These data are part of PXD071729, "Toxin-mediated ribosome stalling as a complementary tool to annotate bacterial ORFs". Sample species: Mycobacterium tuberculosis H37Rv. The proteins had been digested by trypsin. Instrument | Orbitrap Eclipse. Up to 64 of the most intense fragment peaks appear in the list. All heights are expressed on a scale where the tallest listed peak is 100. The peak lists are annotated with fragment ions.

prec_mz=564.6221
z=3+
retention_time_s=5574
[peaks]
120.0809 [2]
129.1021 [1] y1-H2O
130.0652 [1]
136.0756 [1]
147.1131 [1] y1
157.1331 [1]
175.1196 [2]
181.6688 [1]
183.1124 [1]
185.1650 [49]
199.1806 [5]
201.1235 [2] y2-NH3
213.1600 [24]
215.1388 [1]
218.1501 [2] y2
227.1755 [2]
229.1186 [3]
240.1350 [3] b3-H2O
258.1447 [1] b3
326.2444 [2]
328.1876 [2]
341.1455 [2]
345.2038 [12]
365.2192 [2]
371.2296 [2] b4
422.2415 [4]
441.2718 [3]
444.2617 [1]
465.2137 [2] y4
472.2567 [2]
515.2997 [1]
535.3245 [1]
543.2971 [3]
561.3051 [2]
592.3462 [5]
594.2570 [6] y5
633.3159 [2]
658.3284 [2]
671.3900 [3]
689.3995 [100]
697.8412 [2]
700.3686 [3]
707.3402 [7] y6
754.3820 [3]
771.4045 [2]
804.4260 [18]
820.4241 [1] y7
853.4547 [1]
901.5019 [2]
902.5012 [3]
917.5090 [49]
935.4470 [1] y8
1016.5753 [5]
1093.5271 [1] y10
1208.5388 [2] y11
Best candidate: GSIIIDGTDIIEC(+57.02)SAK - 90%
Mods: carbamidomethylation on C13; Molecular formula: C71H122N18O27S; Monoisotopic mass: 1690.8448 Da; Error: -0.2 ppm; Bond coverage: 11 of 15; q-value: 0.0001; From protein: Probable ribonucleotide transport ATP-binding protein mkl (mkl, P9WQL5); Protein's organism: Mycobacterium tuberculosis; Order not fixed by the main ion series: G1-I3, G7-T8, C13-S14
Further peaks fit a co-eluting peptide: LVLDPGLGFAK [z=2] - b2 at 213.1600, b3 at 326.2444, y3 at 365.2192, y4 at 422.2415, b4 at 441.2718, y5 at 535.3245, y6 at 592.3462, y7 at 689.3995, y8 at 804.4260, y9 at 917.5090, y10 at 1016.5753